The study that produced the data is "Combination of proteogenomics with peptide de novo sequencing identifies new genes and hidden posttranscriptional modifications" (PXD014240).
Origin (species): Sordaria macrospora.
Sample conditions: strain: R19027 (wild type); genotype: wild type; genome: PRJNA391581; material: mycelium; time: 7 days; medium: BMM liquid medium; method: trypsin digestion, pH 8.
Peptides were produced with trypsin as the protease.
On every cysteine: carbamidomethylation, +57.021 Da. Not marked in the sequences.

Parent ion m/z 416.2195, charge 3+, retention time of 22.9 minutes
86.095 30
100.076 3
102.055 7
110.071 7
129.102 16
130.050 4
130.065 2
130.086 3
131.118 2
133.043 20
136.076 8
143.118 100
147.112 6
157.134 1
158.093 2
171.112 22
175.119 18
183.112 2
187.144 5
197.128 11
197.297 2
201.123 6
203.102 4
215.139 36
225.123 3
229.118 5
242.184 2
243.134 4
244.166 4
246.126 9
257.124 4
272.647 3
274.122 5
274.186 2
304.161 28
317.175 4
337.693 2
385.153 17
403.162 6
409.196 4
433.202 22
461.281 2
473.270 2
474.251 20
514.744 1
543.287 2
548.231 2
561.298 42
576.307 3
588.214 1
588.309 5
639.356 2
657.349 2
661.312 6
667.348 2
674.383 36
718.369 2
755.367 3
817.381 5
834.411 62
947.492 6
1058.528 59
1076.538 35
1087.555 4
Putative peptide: AVEICLKEER 99%
Theoretical neutral mass: 1245.6387 Da
Mass error: -1.6 ppm
Intensity explained: 83%
Cleavages seen: 9 of 9
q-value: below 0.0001
Protein match: Protein transport protein SEC31 (SMACR_06728, A0A8S8ZL78)
Residues: 548-557
Observed mass: 1245.637 Da
Fragment annotation: imm L/I = 86.095, imm E = 102.055, imm C(cam) = 133.043, a2 = 143.118, y1-NH3 = 158.093, b2 = 171.112, y1 = 175.119, int(VE-CO) = 201.123, int(EI-CO) = 215.139, int(EI-H2O) = 225.123, int(VE) = 229.118, int(LK) = 242.184, int(EI) = 243.134, int(IC-CO) = 246.126, int(IC) = 274.122, y2 = 304.161, y5++ = 337.693, int(EIC-H2O) = 385.153, int(EIC) = 403.162, y6-NH3++ = 409.196, y3 = 433.202, y7++ = 474.251, y4-H2O = 543.287, y4 = 561.298, y9++ = 588.309, y5-NH3 = 657.349, y5 = 674.383, y6-NH3 = 817.381, y6 = 834.411, y7 = 947.492, y8-H2O = 1058.528, y8 = 1076.538